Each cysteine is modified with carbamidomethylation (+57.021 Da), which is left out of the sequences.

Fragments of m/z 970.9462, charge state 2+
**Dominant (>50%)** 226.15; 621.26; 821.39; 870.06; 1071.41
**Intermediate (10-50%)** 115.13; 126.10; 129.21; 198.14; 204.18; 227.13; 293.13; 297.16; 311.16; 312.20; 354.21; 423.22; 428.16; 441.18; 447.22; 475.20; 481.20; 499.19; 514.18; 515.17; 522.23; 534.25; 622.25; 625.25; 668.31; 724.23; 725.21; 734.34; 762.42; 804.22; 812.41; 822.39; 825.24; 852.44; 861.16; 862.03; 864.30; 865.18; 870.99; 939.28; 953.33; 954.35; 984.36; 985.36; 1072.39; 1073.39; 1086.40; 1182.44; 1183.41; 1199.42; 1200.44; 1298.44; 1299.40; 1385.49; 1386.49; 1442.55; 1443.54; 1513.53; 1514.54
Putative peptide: DSPQAGSVQSYSISSGNEK, probability 0.99
Mods: none; Share of listed intensity explained: 51%; Bond coverage: 12 of 18; From protein: Uncharacterized protein (A0A913X7I8); Precursor neutral mass: 1939.878 Da; Order taken from the database: D1-S2, P3-Q4, S7-V8, G16-K19
Identified fragments:
| m/z | ion |
|---|---|
| 428.16 | b4 |
| 447.22 | y4 |
| 481.20 | b5-H2O |
| 499.19 | b5 |
| 534.25 | y5 |
| 621.26 | y6 |
| 622.25 | y6 isotope |
| 625.25 | b7-H2O |
| 724.23 | b8-H2O |
| 734.34 | y7 |
| 812.41 | y16-H2O++ |
| 821.39 | y8 |
| 822.39 | y8 isotope |
| 852.44 | b9-H2O |
| 870.06 | y17++ |
| 984.36 | y9 |
| 985.36 | y9 isotope |
| 1071.41 | y10 |
| 1072.39 | y10 isotope |
| 1199.42 | y11 |
| 1200.44 | y11 isotope |
| 1385.49 | y13 |
| 1386.49 | y13 isotope |
| 1442.55 | y14 |
| 1443.54 | y14 isotope |

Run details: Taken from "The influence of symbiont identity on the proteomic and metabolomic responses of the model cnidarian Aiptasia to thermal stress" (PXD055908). The analysed material came from Exaiptasia diaphana. Recorded for this sample: material: host tissue fraction (symbionts removed). enzyme=trypsin. How were the spectra acquired? On Orbitrap Fusion Lumos, using HCD. Fragment masses are of low resolution, good to about 0.5 m/z.